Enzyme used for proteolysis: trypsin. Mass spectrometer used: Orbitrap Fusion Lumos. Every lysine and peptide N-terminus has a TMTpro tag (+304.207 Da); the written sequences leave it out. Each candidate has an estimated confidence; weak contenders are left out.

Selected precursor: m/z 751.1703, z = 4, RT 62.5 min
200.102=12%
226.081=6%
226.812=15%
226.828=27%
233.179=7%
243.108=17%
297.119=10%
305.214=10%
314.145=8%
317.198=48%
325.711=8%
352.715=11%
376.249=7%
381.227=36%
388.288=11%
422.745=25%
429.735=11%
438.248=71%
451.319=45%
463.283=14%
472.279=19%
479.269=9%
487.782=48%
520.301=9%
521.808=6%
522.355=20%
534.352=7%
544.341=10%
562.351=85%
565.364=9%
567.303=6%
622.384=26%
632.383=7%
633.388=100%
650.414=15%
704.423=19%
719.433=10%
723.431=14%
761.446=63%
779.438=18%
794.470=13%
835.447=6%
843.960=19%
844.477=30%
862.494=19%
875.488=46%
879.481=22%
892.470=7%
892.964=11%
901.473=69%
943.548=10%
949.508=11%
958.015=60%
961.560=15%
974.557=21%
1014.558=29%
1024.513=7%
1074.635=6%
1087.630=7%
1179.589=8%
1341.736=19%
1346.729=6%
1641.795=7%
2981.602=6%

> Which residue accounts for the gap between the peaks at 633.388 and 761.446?
The observed gap, 128.058, agrees with the residue mass of glutamine (Q), 128.059.

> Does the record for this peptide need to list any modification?
Yes, the following: deamidation on N10.

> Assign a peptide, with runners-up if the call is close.
ASVAQNVILN[+0.9840]ETKDDATGNK
How sure: very high

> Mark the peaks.
200.102 -> int. AQ | 243.108 -> int. QN | 305.214 -> whole tag | 314.145 -> int. AQN | 376.249 -> b1 | 451.319 -> y1 | 463.283 -> b2 | 534.352 -> a3 | 544.341 -> b3-H2O | 562.351 -> b3 | 565.364 -> y2 | 622.384 -> y3 | 633.388 -> b4 | 723.431 -> y4 | 761.446 -> b5 | 779.438 -> y9^2 | 794.470 -> y5 | 835.447 -> y10-NH3^2 | 843.960 -> y10^2 | 875.488 -> b6 | 892.470 -> y6-NH3 | 892.964 -> y11-NH3^2 | 901.473 -> y11^2 | 949.508 -> y12-NH3^2 | 958.015 -> y12^2 | 974.557 -> b7 | 1014.558 -> y13^2 | 1024.513 -> y7